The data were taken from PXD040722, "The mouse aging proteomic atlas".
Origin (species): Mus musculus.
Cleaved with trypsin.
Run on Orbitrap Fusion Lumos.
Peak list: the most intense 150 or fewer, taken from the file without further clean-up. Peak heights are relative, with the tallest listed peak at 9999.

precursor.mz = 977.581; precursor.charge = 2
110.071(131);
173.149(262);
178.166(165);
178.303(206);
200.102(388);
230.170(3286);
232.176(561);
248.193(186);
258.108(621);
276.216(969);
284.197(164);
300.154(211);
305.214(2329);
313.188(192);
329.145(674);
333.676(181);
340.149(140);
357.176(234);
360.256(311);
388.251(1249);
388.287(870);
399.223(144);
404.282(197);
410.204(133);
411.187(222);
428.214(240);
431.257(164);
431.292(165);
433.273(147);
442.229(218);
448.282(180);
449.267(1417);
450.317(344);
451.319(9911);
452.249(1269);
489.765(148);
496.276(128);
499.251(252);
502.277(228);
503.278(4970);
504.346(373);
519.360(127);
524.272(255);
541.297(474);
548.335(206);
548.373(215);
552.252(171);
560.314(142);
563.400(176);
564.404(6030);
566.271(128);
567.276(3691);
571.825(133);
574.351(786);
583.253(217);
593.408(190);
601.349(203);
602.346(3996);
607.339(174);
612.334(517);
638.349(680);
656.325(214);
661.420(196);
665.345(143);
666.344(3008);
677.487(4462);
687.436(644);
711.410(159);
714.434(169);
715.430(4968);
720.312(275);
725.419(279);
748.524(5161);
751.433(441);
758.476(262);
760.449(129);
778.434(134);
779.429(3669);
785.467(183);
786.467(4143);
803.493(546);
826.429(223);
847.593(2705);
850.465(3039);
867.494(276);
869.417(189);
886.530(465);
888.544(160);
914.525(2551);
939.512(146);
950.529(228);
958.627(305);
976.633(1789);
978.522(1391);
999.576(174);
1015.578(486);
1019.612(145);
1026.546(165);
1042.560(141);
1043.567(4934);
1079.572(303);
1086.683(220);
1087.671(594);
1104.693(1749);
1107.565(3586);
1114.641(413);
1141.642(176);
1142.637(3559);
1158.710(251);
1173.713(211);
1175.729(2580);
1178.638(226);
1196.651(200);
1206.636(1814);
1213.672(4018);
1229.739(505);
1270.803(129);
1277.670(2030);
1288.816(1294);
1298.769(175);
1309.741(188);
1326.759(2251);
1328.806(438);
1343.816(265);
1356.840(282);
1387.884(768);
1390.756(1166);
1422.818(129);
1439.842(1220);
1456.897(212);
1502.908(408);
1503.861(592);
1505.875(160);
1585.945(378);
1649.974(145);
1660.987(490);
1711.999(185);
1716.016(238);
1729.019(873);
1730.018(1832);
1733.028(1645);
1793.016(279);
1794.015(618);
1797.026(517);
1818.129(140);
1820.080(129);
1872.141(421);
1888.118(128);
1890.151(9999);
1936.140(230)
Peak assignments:
* 451.319 = y1 +K[TMTpro]
* 564.404 = y2 +L
* 677.487 = y3 +L
* 748.524 = y4 +A
* 847.593 = y5 +V
* 1104.693 = y7 +QE
* 1175.729 = y8 +A
* 1288.816 = y9 +L
* 1387.884 = y10 +V
* 1502.908 = y11 +D
* 452.249 = b1 +[TMTpro]-M[Oxidation]
* 567.276 = b2 +D
* 666.344 = b3 +V
* 779.429 = b4 +L
* 850.465 = b5 +A
* 1107.565 = b7 +QE
* 1206.636 = b8 +V
* 1277.670 = b9 +A
* 1390.756 = b10 +L
* 958.627 = y6-H2O
* 1086.683 = y7-H2O
* 1087.671 = y7-NH3
* 1158.710 = y8-NH3
* 1270.803 = y9-H2O
* 503.278 = b2-CH4SO
* 602.346 = b3-CH4SO
* 715.430 = b4-CH4SO
* 786.467 = b5-CH4SO
* 914.525 = b6-CH4SO
* 1043.567 = b7-CH4SO
* 1142.637 = b8-CH4SO
* 1213.672 = b9-CH4SO
* 1326.759 = b10-CH4SO
* 1439.842 = b11-CH4SO
* 638.349 = a3
* 751.433 = a4
* 1079.572 = a7
* 1178.638 = a8
* 200.102 = internal-AQ
* 258.108 = internal-QE
* 284.197 = internal-VLA
* 300.154 = internal-EVA
* 313.188 = internal-LAQ
* 329.145 = internal-AQE
* 357.176 = internal-QEV
* 399.223 = internal-DVLA
* 428.214 = internal-AQEV
* 442.229 = internal-LAQE
* 305.214 = intact tag
Likeliest peptide: [TMTpro]-M[Oxidation]DVLAQEVALLK[TMTpro] (secure)
Calculated mass: 1953.1466 Da
Matched intensity: 68%
Bonds covered: 10 of 11
Protein match: Tetranectin (Clec3b, P43025)
Protein positions: 51-62
Protein's organism: Mus musculus
Observed mass: 1953.147 Da
Order not fixed by the main ion series: Q6-E7